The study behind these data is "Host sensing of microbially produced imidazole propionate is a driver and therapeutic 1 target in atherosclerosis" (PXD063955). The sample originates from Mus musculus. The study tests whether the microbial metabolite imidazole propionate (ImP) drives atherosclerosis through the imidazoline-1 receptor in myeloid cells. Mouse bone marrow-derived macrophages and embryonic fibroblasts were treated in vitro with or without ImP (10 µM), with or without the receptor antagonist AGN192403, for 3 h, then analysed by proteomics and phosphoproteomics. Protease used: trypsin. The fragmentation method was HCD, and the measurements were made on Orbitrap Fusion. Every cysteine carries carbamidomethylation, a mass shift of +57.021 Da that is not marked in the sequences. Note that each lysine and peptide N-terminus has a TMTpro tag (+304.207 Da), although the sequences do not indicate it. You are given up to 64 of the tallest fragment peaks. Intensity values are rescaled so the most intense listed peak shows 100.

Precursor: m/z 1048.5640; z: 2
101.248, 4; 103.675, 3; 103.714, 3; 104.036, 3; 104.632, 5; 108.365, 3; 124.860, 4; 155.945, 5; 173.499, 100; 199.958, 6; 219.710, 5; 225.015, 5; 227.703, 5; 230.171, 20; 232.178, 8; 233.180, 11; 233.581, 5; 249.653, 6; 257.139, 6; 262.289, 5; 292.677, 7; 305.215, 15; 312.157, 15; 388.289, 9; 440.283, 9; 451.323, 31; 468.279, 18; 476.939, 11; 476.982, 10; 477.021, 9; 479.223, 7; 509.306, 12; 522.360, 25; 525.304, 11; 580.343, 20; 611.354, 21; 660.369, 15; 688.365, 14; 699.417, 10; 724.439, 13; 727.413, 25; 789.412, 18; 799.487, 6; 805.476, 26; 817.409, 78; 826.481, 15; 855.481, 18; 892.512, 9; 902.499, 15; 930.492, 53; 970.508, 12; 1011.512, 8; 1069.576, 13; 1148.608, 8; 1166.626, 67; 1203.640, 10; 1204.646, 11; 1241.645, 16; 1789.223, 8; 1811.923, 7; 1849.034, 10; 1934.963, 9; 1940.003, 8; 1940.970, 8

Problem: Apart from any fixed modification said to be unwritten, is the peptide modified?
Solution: The answer is no.

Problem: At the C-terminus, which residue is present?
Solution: Lysine (K)

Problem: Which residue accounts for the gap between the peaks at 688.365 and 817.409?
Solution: Subtraction gives 129.044, which matches the residue mass of glutamate (E) (129.043).

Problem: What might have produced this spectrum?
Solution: YGYEIPVDMLCK
Estimated probability: 90%

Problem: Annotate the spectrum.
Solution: [(451.32, "y1"), (611.35, "y2"), (724.44, "y3"), (855.48, "y4"), (970.51, "y5"), (1069.58, "y6"), (1166.63, "y7"), (468.28, "b1"), (525.30, "b2"), (688.37, "b3"), (817.41, "b4"), (930.49, "b5"), (1241.65, "b8"), (440.28, "a1"), (660.37, "a3"), (789.41, "a4"), (902.50, "a5"), (312.16, "int. PVD"), (305.22, "intact tag")]

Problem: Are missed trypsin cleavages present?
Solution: No, none.